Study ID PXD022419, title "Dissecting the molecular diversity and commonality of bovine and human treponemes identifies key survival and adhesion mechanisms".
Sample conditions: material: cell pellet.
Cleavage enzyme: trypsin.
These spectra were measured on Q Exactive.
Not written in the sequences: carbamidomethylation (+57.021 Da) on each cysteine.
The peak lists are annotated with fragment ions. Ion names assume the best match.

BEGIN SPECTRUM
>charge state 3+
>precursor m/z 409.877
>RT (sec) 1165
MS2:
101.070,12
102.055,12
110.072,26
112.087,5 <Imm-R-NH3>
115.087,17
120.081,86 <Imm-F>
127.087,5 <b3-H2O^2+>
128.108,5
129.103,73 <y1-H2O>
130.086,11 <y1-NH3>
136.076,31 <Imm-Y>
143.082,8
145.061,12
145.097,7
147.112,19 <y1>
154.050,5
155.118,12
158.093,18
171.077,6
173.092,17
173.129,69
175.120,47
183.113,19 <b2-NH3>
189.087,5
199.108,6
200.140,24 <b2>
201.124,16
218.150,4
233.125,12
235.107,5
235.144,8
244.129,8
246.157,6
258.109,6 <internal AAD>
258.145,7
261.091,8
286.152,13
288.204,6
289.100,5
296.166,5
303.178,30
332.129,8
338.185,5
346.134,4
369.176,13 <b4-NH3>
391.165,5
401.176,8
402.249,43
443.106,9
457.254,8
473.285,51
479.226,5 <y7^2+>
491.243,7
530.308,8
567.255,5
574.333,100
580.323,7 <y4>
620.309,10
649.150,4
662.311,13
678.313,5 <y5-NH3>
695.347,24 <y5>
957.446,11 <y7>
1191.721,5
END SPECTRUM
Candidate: KAADFDNYRK (near certain)
Theoretical neutral mass: 1226.6044 Da; Share of listed intensity explained: 33%; Backbone bonds with an ion: 5 of 9; Order taken from the database: K1-A2, D4-F5, N7-R9
Further peaks fit a co-eluting peptide: SGVTAVGAR (2+), giving b2 145.06, y1 175.12, b3 244.13, y2 246.16, y3 303.18, y4 402.25, y5 473.29, y6 574.33